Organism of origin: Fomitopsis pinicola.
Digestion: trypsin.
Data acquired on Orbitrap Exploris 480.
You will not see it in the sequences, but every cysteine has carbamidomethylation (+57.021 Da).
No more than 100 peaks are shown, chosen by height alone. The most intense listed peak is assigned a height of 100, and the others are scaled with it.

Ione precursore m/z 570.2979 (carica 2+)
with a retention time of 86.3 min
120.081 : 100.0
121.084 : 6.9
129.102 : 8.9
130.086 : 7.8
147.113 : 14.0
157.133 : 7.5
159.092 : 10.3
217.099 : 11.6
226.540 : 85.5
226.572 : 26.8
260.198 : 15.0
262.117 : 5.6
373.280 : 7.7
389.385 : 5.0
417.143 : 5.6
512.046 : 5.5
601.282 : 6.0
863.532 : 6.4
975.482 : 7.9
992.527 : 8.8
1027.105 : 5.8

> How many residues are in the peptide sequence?
9 residues long.

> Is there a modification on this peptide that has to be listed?
No reportable modification.

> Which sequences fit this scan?
- FNDGFWLLK: high

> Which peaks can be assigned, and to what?
147.113 [y1+], 260.198 [y2+], 373.280 [y3+], 992.527 [y8+], 262.117 [b2+], 129.102 [y1-H2O+], 130.086 [y1-NH3+], 417.143 [b4-NH3+], 975.482 [b8-H2O+], 120.081 [imm. F], 159.092 [imm. W], 121.084 [imm. F 13C]

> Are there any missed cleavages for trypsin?
None were missed.